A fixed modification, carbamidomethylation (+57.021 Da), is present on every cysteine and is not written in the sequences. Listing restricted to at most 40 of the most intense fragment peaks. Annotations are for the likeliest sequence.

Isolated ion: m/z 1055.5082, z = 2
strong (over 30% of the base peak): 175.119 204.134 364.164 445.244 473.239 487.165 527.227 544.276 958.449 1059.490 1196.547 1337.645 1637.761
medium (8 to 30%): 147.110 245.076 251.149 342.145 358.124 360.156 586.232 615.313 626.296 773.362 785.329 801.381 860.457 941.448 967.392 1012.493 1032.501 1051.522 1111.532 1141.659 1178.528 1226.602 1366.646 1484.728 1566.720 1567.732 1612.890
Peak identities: y2+ 204.13 | y3+ 364.16 | y4+ 527.23 | y5+ 626.30 | y6+ 773.36 | y8+ 958.45 | y9+ 1059.49 | y10+ 1196.55 | y12+ 1366.65 | y14+ 1566.72 | y15+ 1637.76 | b3+ 360.16 | b4+ 473.24 | b5+ 544.28 | b6+ 615.31 | b8+ 801.38 | b10+ 1051.52 | b13+ 1337.65 | b14+ 1484.73 | y10-H2O+ 1178.53 | b3-H2O+ 342.15 | a4+ 445.24 | LH internal 251.15 | y14+ 13C 1567.73
First choice: [Gln->pyro-Glu]-QTFIAAEGLHTGQFVYCGK
Match confidence: 99%
Modifications: cyclisation to pyroglutamate on the N-terminus
Monoisotopic mass: 2108.9990 Da
Precursor mass error: +1.4 ppm
Source protein: Large ribosomal subunit protein uL2 (G4LY29)
Taxon: Schistosoma mansoni
Order not shown by the fragments: Q1-F3, G12-Q13, G18-K19

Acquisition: The material is from Schistosoma mansoni. Recorded for this sample: material: male posterior third (back end); time: adult, 45 days after mouse infection; sex: male. The digesting enzyme was trypsin.